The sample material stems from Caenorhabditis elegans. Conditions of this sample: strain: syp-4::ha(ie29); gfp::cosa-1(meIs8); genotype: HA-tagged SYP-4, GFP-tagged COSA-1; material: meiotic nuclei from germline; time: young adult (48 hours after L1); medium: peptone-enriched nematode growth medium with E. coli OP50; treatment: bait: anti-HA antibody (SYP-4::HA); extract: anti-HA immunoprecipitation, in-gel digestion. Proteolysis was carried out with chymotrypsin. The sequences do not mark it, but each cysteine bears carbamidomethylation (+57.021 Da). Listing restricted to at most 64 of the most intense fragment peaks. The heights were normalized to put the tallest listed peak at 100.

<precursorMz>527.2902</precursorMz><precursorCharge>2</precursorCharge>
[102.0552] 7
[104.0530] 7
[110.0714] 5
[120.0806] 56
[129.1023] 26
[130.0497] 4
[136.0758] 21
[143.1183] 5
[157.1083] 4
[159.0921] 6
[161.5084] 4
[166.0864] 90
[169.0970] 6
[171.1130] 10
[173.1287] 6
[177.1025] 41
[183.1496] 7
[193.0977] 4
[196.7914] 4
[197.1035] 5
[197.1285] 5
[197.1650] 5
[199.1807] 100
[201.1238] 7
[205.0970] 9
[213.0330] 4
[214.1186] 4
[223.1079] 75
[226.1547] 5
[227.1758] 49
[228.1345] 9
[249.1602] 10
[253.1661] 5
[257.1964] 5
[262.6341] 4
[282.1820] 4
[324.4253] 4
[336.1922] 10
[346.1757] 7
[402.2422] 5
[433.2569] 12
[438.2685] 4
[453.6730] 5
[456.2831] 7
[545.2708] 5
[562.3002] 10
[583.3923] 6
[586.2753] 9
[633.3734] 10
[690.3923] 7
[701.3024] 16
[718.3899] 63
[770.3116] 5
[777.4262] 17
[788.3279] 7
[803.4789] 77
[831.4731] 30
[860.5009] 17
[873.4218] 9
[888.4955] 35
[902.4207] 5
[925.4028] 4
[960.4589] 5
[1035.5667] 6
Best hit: YIREVGLGF
Reliability: 99%
Other contenders: none
Modified residues: none
Formula: C50H76N12O13
Calculated mass: 1052.5655 Da
Precursor error: +0.3 ppm
Matched intensity: 57%
Cleavages seen: 6 of 8
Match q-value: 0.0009
Species: Caenorhabditis elegans
Residues whose order the peaks leave open: Y1-I2, V5-G6
Assigned peaks:
[102.0552] 7 "E immonium"
[104.0530] 7 "unassigned"
[110.0714] 5 "unassigned"
[120.0806] 56 "F immonium"
[129.1023] 26 "unassigned"
[130.0497] 4 "unassigned"
[136.0758] 21 "Y immonium"
[143.1183] 5 "internal-GL-CO"
[157.1083] 4 "unassigned"
[159.0921] 6 "unassigned"
[161.5084] 4 "unassigned"
[166.0864] 90 "y1"
[169.0970] 6 "unassigned"
[171.1130] 10 "internal-GL"
[173.1287] 6 "unassigned"
[177.1025] 41 "unassigned"
[183.1496] 7 "unassigned"
[193.0977] 4 "unassigned"
[196.7914] 4 "unassigned"
[197.1035] 5 "unassigned"
[197.1285] 5 "unassigned"
[197.1650] 5 "unassigned"
[199.1807] 100 "unassigned"
[201.1238] 7 "unassigned"
[205.0970] 9 "y2-H2O"
[213.0330] 4 "unassigned"
[214.1186] 4 "unassigned"
[223.1079] 75 "y2"
[226.1547] 5 "unassigned"
[227.1758] 49 "unassigned"
[228.1345] 9 "internal-GLG"
[249.1602] 10 "a2"
[253.1661] 5 "unassigned"
[257.1964] 5 "unassigned"
[262.6341] 4 "unassigned"
[282.1820] 4 "unassigned"
[324.4253] 4 "unassigned"
[336.1922] 10 "y3"
[346.1757] 7 "unassigned"
[402.2422] 5 "unassigned"
[433.2569] 12 "b3"
[438.2685] 4 "unassigned"
[453.6730] 5 "unassigned"
[456.2831] 7 "unassigned"
[545.2708] 5 "b4-NH3"
[562.3002] 10 "b4"
[583.3923] 6 "unassigned"
[586.2753] 9 "unassigned"
[633.3734] 10 "unassigned"
[690.3923] 7 "a6"
[701.3024] 16 "unassigned"
[718.3899] 63 "b6"
[770.3116] 5 "unassigned"
[777.4262] 17 "y7"
[788.3279] 7 "unassigned"
[803.4789] 77 "a7"
[831.4731] 30 "b7"
[860.5009] 17 "a8"
[873.4218] 9 "unassigned"
[888.4955] 35 "b8"
[902.4207] 5 "unassigned"
[925.4028] 4 "unassigned"
[960.4589] 5 "unassigned"
[1035.5667] 6 "unassigned"